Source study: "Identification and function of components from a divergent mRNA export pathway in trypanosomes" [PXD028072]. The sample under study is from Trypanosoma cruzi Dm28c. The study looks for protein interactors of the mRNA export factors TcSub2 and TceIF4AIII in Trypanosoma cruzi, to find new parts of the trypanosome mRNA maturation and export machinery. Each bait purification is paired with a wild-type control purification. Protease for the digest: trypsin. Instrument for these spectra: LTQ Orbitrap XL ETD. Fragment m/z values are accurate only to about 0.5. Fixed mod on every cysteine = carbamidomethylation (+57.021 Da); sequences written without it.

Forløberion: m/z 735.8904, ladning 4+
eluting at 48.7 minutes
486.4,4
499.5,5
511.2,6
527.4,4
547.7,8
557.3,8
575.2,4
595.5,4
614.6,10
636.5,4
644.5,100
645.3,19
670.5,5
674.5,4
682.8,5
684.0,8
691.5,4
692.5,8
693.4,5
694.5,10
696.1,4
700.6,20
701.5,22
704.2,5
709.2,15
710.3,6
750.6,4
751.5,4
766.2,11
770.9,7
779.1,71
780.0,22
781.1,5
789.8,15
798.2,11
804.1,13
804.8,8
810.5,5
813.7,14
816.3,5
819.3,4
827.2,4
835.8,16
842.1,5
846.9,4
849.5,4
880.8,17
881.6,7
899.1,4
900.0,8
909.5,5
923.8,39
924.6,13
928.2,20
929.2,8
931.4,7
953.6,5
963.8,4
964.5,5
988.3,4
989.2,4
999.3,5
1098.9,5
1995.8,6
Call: ATETTAGIAGAAAGQLGVLPPPPGTEEHAKK - 0.99
Modified residues: none
Formula: C128H210N36O43
Theoretical neutral mass: 2939.5352 Da
Precursor mass error: -0.9 ppm
Backbone bonds with an ion: 13 of 30
Fragment assignments:
486.4,4 "b5-H2O"
499.5,5 "?"
511.2,6 "?"
527.4,4 "?"
547.7,8 "y10++"
557.3,8 "?"
575.2,4 "b6"
595.5,4 "?"
614.6,10 "?"
636.5,4 "b15++"
644.5,100 "y12++"
645.3,19 "?"
670.5,5 "?"
674.5,4 "?"
682.8,5 "?"
684.0,8 "b16-H2O++"
691.5,4 "?"
692.5,8 "?"
693.4,5 "?"
694.5,10 "?"
696.1,4 "?"
700.6,20 "?"
701.5,22 "?"
704.2,5 "?"
709.2,15 "y22+++"
710.3,6 "?"
750.6,4 "y14++"
751.5,4 "?"
766.2,11 "?"
770.9,7 "?"
779.1,71 "y15++"
780.0,22 "?"
781.1,5 "?"
789.8,15 "y25+++"
798.2,11 "?"
804.1,13 "?"
804.8,8 "?"
810.5,5 "?"
813.7,14 "?"
816.3,5 "b9"
819.3,4 "?"
827.2,4 "?"
835.8,16 "y16++"
842.1,5 "?"
846.9,4 "?"
849.5,4 "?"
880.8,17 "y28+++"
881.6,7 "?"
899.1,4 "?"
900.0,8 "?"
909.5,5 "?"
923.8,39 "y29+++"
924.6,13 "?"
928.2,20 "y18++"
929.2,8 "?"
931.4,7 "?"
953.6,5 "?"
963.8,4 "y19++"
964.5,5 "?"
988.3,4 "?"
989.2,4 "?"
999.3,5 "y20++"
1098.9,5 "y23++"
1995.8,6 "?"